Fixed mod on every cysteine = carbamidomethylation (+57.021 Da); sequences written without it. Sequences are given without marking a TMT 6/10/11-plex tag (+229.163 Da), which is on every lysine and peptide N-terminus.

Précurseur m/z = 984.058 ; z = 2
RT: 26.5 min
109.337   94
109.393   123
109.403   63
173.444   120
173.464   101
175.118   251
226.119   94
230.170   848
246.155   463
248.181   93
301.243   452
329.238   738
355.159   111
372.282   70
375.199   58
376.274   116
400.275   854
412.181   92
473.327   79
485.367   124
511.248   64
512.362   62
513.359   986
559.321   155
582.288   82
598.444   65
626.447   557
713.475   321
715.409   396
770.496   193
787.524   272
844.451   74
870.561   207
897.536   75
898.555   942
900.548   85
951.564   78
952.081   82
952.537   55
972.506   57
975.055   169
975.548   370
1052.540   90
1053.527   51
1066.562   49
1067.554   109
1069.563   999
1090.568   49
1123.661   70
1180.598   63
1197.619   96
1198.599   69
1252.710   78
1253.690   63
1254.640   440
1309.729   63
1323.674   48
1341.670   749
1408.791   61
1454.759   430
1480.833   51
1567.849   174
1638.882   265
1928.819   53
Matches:
1. VALLSGQPQEGVAIEAR [0.99]
Mods: only the fixed ones | Monoisotopic mass: 1966.1050 Da | Explained intensity: 86% | Backbone bonds with an ion: 15 of 16 | Observed mass: 1966.101 Da
Labelled peaks: y10 1069.563, b3 513.359, b7 898.555, b2 400.275, intact tag 230.170, y13 1341.670, b1 329.238, b4 626.447, y2 246.155, a1 301.243, y12 1254.640, y14 1454.759, y7 715.409, parent-NH3(2+) 975.548, b5 713.475, y16 1638.882, y1 175.118, a7 870.561, b6 770.496, y15 1567.849, parent-H2O(2+) 975.055, y5 559.321, a3 485.367, int. PQE 355.159, y11 1197.619, int. QP 226.119, int. PQEG 412.181, y10-NH3 1052.540, int. PQEGVA 582.288, b10 1252.710, y8 844.451, a2 372.282, b9 1123.661, a4 598.444, int. PQEGV 511.248, y11-NH3 1180.598, b11 1309.729, b12 1408.791, y3 375.199, y9 972.506, y13-H2O 1323.674

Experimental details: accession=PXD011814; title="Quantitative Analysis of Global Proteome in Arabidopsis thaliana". This one is from Arabidopsis thaliana. Recorded for this sample: material: seedling. Digestion: trypsin. Which instrument and fragmentation? Q Exactive and HCD.